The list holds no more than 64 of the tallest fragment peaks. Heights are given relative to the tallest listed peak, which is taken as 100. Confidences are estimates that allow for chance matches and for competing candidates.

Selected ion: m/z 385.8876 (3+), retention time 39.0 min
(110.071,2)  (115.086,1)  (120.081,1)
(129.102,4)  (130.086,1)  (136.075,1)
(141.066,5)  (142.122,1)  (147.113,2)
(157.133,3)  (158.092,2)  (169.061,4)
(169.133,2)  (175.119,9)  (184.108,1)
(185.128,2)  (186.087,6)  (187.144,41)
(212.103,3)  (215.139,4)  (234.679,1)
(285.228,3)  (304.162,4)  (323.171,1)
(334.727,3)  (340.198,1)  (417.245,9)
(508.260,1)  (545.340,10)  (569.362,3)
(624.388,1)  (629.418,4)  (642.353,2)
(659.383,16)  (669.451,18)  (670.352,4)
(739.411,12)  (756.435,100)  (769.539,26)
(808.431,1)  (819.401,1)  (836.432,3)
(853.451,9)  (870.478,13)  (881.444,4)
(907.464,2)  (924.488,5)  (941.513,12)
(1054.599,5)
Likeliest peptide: TLANPNKLER - 99%
Elemental formula: C49H86N16O16
Error: +0.2 ppm
Intensity explained: 73%
Backbone bonds with an ion: 9 of 9
Neutral mass: 1154.641 Da
Assigned peaks: 175.119 [y1], 304.162 [y2], 417.245 [y3], 545.340 [y4], 659.383 [y5], 756.435 [y6], 870.478 [y7], 941.513 [y8], 1054.599 [y9], 215.139 [b2], 739.411 [b7], 158.092 [y1-NH3], 642.353 [y5-NH3], 853.451 [y7-NH3], 924.488 [y8-NH3], 187.144 [a2], 157.133 [internal LA-CO], 184.108 [internal NP-CO], 185.128 [internal LA], 186.087 [internal AN], 212.103 [internal NP], 340.198 [internal PNK]

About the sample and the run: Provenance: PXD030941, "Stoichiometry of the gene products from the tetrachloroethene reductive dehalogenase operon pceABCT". Proteins were proteolysed with trypsin. Measured on Orbitrap Exploris 480.